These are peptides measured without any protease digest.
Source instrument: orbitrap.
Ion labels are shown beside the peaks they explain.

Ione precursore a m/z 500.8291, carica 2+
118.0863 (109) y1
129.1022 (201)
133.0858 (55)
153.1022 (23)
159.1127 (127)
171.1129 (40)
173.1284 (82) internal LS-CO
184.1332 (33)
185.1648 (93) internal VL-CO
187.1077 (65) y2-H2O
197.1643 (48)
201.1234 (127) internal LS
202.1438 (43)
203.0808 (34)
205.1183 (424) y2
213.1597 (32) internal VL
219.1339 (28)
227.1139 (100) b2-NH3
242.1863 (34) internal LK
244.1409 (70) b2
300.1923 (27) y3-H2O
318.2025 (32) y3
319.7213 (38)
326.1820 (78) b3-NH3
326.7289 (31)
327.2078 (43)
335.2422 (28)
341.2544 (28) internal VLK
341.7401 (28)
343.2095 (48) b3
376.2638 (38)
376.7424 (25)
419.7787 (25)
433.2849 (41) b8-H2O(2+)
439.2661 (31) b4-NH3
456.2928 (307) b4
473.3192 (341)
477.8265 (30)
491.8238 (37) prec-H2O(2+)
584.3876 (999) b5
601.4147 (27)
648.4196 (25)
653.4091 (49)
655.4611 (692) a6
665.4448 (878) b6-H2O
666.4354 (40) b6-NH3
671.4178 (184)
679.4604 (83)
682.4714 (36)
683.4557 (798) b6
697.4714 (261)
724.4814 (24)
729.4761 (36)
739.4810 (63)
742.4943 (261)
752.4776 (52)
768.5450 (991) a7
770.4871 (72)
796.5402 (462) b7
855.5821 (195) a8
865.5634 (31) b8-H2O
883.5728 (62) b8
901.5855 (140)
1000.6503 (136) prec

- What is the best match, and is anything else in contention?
  SRVLKVLSV
Posterior probability: 0.99
Could also be: none in contention

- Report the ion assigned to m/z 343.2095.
  The m/z 343.2095 peak is b3, meaning the first 3 residues (SRV), charge 1+.

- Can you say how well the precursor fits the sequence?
  We calculate m/z 500.8293, so the error is -0.4 ppm.

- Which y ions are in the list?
  y1, y2 and y3.

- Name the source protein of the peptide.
  Junction plakoglobin (JUP, P14923), residues 332 to 340 (shared; other genes: 1).